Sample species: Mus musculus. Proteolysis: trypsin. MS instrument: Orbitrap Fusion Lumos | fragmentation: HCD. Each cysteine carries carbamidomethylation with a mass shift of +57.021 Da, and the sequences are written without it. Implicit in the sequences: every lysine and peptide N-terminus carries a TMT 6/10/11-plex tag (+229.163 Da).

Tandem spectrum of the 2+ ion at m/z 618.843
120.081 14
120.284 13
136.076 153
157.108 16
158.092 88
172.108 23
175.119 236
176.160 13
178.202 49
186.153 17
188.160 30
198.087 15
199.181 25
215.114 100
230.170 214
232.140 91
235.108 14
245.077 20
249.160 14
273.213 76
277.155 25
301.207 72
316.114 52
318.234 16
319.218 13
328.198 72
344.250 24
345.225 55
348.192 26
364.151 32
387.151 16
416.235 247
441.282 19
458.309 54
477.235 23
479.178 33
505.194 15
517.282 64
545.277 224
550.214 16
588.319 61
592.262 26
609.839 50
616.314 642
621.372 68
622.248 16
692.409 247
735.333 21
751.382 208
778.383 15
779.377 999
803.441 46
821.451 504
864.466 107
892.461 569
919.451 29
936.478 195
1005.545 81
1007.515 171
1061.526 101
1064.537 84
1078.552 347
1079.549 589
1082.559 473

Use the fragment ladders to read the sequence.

The precursor appears at m/z 618.843 with charge 2+; its neutral mass is 1235.671 Da.

y series from the C-terminal end, starting value H2O + H+ (19.018):
y1 175.119: +156.101 = R
y2 232.140: +57.021 = G
y3 345.225: +113.085 = L/I
y4 458.309: +113.084 = L/I
y5 621.372: +163.063 = Y
y6 692.409: +71.037 = A
y7 821.451: +129.042 = E
y8 936.478: +115.027 = D
Step from the last y ion to MH+: 300.20 = A with the terminal +229.16

b-ion ladder, read starting at the N-terminus, from a single proton (1.007):
b1 301.207: +300.200 = A with the terminal +229.16
b2 416.235: +115.028 = D
b3 545.277: +129.042 = E
b4 616.314: +71.037 = A
b5 779.377: +163.063 = Y
b6 892.461: +113.084 = L/I
b7 1005.545: +113.084 = L/I
Last b ion to MH+ minus water: 213.12 = a gap that may be G + R, or N + V (this step gives no order)

The match is ADEAYLIGR (calculated mass 1235.671 Da). These steps cannot tell L from I.

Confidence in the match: secure
Annotation:
imm(Y): 136.08
y1-H2O: 157.11
y1-NH3: 158.09
y1: 175.12
y2-NH3: 215.11
whole tag: 230.17
y2: 232.14
internal AY: 235.11
internal DE: 245.08
internal YL-CO: 249.16
a1: 273.21
internal YL: 277.16
b1: 301.21
internal DEA: 316.11
y3-NH3: 328.20
y3: 345.23
internal AYL: 348.19
internal EAY: 364.15
b2: 416.24
y4-NH3: 441.28
y4: 458.31
internal EAYL: 477.24
internal DEAY: 479.18
a3: 517.28
b3: 545.28
a4: 588.32
parent-H2O++: 609.84
b4: 616.31
y5: 621.37
y6: 692.41
a5: 751.38
b5: 779.38
y7-H2O: 803.44
y7: 821.45
a6: 864.47
b6: 892.46
y8-NH3: 919.45
y8: 936.48
b7: 1005.55